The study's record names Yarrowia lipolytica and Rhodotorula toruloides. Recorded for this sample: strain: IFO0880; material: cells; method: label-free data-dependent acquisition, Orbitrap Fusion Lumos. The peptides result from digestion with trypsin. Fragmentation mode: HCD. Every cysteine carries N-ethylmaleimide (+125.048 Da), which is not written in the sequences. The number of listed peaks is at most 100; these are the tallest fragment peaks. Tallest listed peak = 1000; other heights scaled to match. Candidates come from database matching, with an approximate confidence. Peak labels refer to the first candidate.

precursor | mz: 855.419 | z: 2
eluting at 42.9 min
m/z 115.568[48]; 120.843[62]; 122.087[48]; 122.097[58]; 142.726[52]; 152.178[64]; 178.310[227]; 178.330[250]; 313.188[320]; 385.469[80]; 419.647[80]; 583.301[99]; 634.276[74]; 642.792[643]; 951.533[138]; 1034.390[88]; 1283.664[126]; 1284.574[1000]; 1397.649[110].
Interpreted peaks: 313.188 b3, 634.276 y6, 642.792 y12^2, 1284.574 y12, 1397.649 y13
Sequences that fit:
- ALQLPPQEQADGEGEK (60%)
- anything else (40%)